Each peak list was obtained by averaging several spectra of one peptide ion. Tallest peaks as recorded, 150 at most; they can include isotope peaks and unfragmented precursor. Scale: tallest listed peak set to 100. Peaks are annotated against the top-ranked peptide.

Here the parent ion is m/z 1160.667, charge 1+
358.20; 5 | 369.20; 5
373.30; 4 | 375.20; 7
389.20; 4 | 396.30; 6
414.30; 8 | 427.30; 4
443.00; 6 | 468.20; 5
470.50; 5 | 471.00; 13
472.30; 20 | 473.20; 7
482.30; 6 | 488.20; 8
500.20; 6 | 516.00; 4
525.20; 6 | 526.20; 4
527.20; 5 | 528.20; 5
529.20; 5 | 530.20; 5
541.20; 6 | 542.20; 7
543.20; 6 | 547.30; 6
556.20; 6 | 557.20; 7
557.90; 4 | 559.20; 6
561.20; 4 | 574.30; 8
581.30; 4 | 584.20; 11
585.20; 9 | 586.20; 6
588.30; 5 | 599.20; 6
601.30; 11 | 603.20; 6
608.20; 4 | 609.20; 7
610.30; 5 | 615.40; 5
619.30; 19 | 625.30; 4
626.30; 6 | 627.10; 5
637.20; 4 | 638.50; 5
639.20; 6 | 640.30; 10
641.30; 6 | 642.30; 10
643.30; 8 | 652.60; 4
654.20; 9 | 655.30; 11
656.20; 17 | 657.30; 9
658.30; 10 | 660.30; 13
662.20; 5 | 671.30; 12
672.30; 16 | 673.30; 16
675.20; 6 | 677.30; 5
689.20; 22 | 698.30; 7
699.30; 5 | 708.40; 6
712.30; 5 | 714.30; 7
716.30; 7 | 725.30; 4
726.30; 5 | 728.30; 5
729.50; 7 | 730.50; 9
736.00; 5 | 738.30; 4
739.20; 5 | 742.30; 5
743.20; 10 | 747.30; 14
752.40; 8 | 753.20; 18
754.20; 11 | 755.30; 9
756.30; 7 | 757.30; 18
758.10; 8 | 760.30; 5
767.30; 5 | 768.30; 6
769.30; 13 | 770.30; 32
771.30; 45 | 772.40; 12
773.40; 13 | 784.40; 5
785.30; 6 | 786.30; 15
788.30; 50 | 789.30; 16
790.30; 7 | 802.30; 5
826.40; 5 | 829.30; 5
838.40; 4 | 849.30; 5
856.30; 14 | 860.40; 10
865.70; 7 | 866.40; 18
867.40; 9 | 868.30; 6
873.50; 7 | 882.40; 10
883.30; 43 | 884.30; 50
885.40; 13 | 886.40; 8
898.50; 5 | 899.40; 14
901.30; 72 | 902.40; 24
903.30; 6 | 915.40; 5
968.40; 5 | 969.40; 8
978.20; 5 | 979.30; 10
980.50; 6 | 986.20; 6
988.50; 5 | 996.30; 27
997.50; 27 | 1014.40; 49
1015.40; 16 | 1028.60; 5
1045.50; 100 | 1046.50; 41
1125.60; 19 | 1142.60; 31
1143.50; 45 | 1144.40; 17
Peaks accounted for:
1045.50  y9
901.30  b8
884.30  b8-17
788.30  b7
1014.40  b9
771.30  b7-17
1143.50  precursor-17
883.30  b8-18
1046.50  y9 13C
770.30  b7-18
1142.60  precursor-18
902.40  b8 13C
689.20  b6
472.30  y4
619.30  y5
789.30  b7 13C
1015.40  b9 13C
747.30  y6
885.40  b8-17 13C
772.40  b7-17 13C
671.30  b6-18
860.40  y7
473.20  y4 13C
ID: DGQIQFVLLK
P(correct): 99%
Modifications: none
Elemental formula: C54H89N13O15
Monoisotopic mass: 1159.6601 Da
Explained intensity: 43%
Cleavages seen: 8 of 9
Residues whose order the peaks leave open: G2-Q3

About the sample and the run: The material is from Escherichia coli. Peptides were fragmented with CID. Fragment tolerance: 0.5 m/z.